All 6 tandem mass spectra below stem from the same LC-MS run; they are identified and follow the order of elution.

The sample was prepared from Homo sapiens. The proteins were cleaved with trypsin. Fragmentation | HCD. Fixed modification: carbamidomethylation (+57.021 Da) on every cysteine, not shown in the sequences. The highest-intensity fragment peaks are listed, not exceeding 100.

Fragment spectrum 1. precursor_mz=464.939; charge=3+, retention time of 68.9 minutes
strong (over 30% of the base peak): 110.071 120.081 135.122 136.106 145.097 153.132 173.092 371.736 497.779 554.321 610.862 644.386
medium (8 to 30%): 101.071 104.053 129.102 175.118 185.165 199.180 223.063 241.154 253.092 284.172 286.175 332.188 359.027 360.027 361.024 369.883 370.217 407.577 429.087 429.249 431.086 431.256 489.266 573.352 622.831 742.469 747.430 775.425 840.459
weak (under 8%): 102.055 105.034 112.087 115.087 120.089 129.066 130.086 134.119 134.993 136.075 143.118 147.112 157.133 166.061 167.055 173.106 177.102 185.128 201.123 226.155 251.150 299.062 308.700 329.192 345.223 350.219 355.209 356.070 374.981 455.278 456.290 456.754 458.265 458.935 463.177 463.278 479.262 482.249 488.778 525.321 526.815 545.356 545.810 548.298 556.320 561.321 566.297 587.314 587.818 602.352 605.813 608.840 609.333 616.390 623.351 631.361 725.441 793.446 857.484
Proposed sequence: TALIHDGLARGIR (confidence 0.99)
PTMs: none | Cleavages seen: 8 of 12 | Measured neutral mass: 1391.795 Da
Peak assignments: 497.779 -> y9(2+), 554.321 -> y10(2+), 371.736 -> y7(2+), 145.097 -> a2, 610.862 -> y11(2+), 173.092 -> b2, 110.071 -> Imm-H, 286.175 -> b3, 429.249 -> y8(2+), 407.577 -> y11(3+), 175.118 -> y1, 489.266 -> y9-17(2+), 253.092 -> int HD, 370.217 -> y10(3+) M+1, 369.883 -> y10(3+), 431.256 -> y12(3+), 840.459 -> y8-17, 742.469 -> y7, 458.935 -> precursor-18(3+), 488.778 -> y9-18(2+), 725.441 -> y7-17, 251.150 -> int IH, 479.262 -> int LIHD, 345.223 -> y3, 112.087 -> Imm-R-17, 157.133 -> int AL-28, 602.352 -> y11-17(2+), 857.484 -> y8, 185.128 -> int AL, 545.810 -> y10-17(2+)

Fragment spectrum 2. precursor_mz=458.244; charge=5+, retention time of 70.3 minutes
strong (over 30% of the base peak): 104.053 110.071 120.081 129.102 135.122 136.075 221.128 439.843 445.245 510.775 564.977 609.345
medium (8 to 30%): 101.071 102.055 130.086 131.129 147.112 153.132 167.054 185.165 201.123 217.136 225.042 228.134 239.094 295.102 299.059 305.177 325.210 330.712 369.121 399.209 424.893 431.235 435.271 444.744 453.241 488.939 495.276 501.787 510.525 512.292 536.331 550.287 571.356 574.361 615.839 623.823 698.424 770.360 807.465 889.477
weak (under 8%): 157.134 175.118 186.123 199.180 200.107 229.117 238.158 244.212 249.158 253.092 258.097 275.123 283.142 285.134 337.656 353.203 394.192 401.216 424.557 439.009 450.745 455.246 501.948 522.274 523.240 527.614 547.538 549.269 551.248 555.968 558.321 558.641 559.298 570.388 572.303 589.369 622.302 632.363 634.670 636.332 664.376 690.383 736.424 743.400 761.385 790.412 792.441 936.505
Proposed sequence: TFHHVYSGKDLIAQARTGTGK (confidence 0.99)
PTMs: none | Cleavages seen: 10 of 20 | Measured neutral mass: 2286.184 Da
Peak assignments: 129.102 -> y1-18, 120.081 -> Imm-F, 445.245 -> y9(2+), 110.071 -> Imm-H, 136.075 -> Imm-Y, 221.128 -> a2, 501.787 -> y10(2+), 147.112 -> y1, 305.177 -> y3, 130.086 -> y1-17, 615.839 -> y12(2+), 101.071 -> Imm-Q, 889.477 -> y9, 555.968 -> y16(3+), 401.216 -> y8-17(2+), 558.321 -> y11(2+), 622.302 -> b5, 634.670 -> y18(3+), 186.123 -> y2-18, 790.412 -> b14-18(2+), 743.400 -> y15-17(2+), 690.383 -> y7, 523.240 -> b4

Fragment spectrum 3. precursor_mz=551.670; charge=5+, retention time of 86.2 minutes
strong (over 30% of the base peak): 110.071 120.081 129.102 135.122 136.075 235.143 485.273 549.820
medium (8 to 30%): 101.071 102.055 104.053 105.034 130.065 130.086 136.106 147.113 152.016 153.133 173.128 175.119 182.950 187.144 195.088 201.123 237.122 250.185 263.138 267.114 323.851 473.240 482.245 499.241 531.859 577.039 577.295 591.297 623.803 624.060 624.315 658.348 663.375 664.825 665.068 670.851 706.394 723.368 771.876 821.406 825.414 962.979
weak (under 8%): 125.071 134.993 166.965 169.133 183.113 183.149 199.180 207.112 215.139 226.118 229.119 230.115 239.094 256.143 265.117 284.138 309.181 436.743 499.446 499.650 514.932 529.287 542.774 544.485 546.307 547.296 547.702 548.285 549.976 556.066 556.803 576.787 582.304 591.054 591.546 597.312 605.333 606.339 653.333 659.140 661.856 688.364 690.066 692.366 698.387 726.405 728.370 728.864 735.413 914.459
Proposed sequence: VYMGHGGKPWVSDFSHPHYLAGRR (confidence 0.90)
PTMs: none | Cleavages seen: 14 of 23 | Measured neutral mass: 2753.314 Da
Peak assignments: 136.075 -> Imm-Y, 110.071 -> Imm-H, 235.143 -> a2, 120.081 -> Imm-F, 485.273 -> y8(2+), 771.876 -> y13(2+), 263.138 -> b2, 104.053 -> Imm-M, 670.851 -> y11(2+), 175.119 -> y1, 821.406 -> y14(2+), 130.086 -> y3(3+), 323.851 -> y8(3+), 962.979 -> y16(2+), 531.859 -> y23(5+), 436.743 -> y7(2+), 597.312 -> y10(2+), 728.370 -> y12(2+), 914.459 -> y15(2+), 582.304 -> int PHYLA, 514.932 -> y13(3+), 661.856 -> y11-18(2+), 735.413 -> y6

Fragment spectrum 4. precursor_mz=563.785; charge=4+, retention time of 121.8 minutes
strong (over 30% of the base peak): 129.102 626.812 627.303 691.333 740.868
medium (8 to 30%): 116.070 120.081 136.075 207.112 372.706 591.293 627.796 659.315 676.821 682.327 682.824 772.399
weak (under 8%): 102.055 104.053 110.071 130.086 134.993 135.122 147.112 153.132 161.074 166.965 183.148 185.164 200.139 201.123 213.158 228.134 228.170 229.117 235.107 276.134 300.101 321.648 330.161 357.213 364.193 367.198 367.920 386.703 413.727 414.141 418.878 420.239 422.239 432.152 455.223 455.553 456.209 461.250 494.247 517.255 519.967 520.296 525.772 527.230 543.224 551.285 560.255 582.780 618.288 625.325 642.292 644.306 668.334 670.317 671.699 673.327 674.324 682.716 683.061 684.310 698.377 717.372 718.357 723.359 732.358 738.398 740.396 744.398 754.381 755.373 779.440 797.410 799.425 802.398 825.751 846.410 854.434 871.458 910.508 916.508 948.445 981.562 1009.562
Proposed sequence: VKEGMNIVEAMERFGSRNGK (confidence 0.99)
PTMs: none | Cleavages seen: 13 of 19 | Measured neutral mass: 2251.111 Da
Peak assignments: 691.333 -> y12(2+), 740.868 -> y13(2+), 129.102 -> y1-18, 626.812 -> y11(2+), 659.315 -> b6, 772.399 -> b7, 120.081 -> Imm-F, 682.824 -> y12-17(2+), 682.327 -> y12-18(2+), 591.293 -> y10(2+), 104.053 -> Imm-M, 642.292 -> b6-17, 797.410 -> y14(2+), 185.164 -> int IV-28, 102.055 -> Imm-E, 732.358 -> y13-17(2+), 854.434 -> y15(2+), 229.117 -> int VE, 228.170 -> b2, 461.250 -> y8(2+), 147.112 -> y1, 213.158 -> int IV, 201.123 -> int VE-28, 494.247 -> y13(3+), 200.139 -> int NI-28, 755.373 -> b7-17, 718.357 -> y19(3+), 130.086 -> y1-17, 386.703 -> b7(2+), 525.772 -> y9(2+), 582.780 -> y10-17(2+), 846.410 -> b15(2+), 432.152 -> int EGMN, 321.648 -> b6-17(2+), 228.134 -> int NI, 357.213 -> b3, 754.381 -> b7-18, 330.161 -> b6(2+), 517.255 -> y9-17(2+)

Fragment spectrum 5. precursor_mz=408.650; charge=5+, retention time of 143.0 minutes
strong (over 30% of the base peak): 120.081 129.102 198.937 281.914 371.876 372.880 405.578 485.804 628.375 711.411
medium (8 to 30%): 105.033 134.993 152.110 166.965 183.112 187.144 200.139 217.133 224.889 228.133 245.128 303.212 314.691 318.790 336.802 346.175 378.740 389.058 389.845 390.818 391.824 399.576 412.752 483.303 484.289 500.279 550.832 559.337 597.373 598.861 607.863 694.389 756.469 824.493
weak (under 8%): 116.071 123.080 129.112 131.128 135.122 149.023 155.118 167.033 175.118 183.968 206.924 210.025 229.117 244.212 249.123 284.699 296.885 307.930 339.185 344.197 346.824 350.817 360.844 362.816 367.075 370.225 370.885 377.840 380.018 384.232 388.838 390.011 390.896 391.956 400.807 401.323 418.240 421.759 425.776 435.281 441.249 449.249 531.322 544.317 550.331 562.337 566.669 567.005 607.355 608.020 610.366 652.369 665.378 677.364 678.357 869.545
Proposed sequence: INIRVLDPFTIKPLDRK via the M+1 peak (confidence 0.90)
PTMs: none | Cleavages seen: 12 of 16 | Measured neutral mass: 2038.214 Da (M+1 peak)
Peak assignments: 129.102 -> y1-18, 628.375 -> y5, 120.081 -> Imm-F, 485.804 -> y8(2+), 405.578 -> y10(3+), 607.863 -> y10(2+), 559.337 -> y9(2+), 824.493 -> b7, 756.469 -> y6, 378.740 -> y6(2+), 314.691 -> y5(2+), 484.289 -> int RVLD, 200.139 -> a2, 228.133 -> b2, 152.110 -> y2(2+), 598.861 -> y10-18(2+), 346.175 -> int PFT, 303.212 -> y2, 483.303 -> int NIRV, 412.752 -> b7(2+), 550.832 -> y9-18(2+) M+1, 567.005 -> y14(3+) M+1, 550.331 -> y9-18(2+), 610.366 -> y5-18, 370.225 -> y6-17(2+), 418.240 -> y3, 531.322 -> y4, 566.669 -> y14(3+), 129.112 -> Imm-R, 869.545 -> y7, 665.378 -> y11(2+), 384.232 -> int NIR, 435.281 -> y7(2+)

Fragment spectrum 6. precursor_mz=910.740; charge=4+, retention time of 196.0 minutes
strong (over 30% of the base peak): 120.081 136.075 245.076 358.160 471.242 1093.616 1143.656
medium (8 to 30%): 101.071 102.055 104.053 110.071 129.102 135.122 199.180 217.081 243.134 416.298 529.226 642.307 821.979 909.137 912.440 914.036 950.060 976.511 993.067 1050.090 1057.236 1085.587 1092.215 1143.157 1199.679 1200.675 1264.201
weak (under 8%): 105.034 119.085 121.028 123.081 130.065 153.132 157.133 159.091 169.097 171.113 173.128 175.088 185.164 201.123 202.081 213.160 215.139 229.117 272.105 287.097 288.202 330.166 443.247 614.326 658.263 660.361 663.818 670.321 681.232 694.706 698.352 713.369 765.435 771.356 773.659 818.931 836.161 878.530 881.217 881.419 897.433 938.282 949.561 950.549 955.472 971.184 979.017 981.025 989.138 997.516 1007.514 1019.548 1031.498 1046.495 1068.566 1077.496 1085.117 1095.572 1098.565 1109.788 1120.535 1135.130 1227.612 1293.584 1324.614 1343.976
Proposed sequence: DELILEGN(+0.98)DIELVSNSAALIQQATTVKNKDIRK (confidence 0.85) or DELILEGNDIELVSNSAALIQQATTVKNKDIRK via the M+1 peak (confidence 0.15)
The 1 Da shift has two readings: isotope or deamidation.
PTMs: deamidation on N8 | Cleavages seen: 17 of 32 | Measured neutral mass: 3638.931 Da
Peak assignments, taking the likeliest candidate: 358.160 -> b3, 245.076 -> b2, 1093.616 -> y20(2+), 471.242 -> b4, 1143.656 -> y21(2+) M+1, 1264.201 -> y23(2+), 129.102 -> y1-18, 914.036 -> y16(2+), 416.298 -> y3, 1143.157 -> y21(2+), 1199.679 -> y22(2+), 993.067 -> y18(2+), 1050.090 -> y19(2+), 217.081 -> a2, 1057.236 -> y29(3+), 101.071 -> Imm-Q, 102.055 -> Imm-E, 243.134 -> int EL, 821.979 -> y14(2+), 878.530 -> y15(2+), 330.166 -> a3, 1085.117 -> y20-17(2+), 1019.548 -> y28(3+), 201.123 -> int TV, 215.139 -> int EL-28, 185.164 -> int LV-28, 949.561 -> y17(2+), 213.160 -> int LV, 229.117 -> int DI, 202.081 -> int SN, 713.369 -> b6, 173.128 -> int TV-28, 443.247 -> a4, 765.435 -> y13(2+)